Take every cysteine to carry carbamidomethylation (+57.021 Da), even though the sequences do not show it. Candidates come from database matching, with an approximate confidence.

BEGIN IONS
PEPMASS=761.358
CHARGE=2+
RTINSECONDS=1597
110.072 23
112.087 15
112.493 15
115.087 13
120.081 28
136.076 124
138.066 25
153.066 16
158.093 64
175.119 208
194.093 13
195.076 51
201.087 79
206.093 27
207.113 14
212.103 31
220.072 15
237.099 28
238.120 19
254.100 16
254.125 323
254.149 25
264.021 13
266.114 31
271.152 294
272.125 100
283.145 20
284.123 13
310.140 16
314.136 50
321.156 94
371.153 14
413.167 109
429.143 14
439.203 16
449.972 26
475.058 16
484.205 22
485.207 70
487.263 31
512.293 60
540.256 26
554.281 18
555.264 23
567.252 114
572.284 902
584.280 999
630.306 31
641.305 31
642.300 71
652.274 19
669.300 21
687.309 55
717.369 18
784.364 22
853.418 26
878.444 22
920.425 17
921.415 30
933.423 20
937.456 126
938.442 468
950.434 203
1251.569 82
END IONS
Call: NRPTDGPPN[Deamidated]SFYR, probability 99%
Calculated monoisotopic mass: 1520.7008 Da
Matched intensity: 75%
Source protein: F-box/WD repeat-containing protein 11 (FBXW11, Q9UKB1)
Protein positions: 194-206
Organism: Homo sapiens
Measured neutral mass: 1520.701 Da
Order not fixed by the main ion series: N1-R2, P3-D5, S10-Y12
Peak assignments: 584.280 b(5), 572.284 y(4), 938.442 y(8), 254.125 b(2)-NH3, 271.152 b(2), 175.119 y(1), 950.434 b(9), 136.076 immonium Y, 567.252 b(5)-NH3, 321.156 b(6) 2+, 1251.569 y(11), 158.093 y(1)-NH3, 687.309 y(5), 314.136 int PTD, 641.305 b(6), 921.415 y(8)-NH3, 120.081 immonium F, 784.364 y(6), 669.300 y(5)-H2O, 920.425 y(8)-H2O, 310.140 int PPN[Deamidated], 112.087 immonium R-NH3

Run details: Sample source (organism): Homo sapiens. Peptides were produced with trypsin as the protease. How were the ions fragmented? By HCD.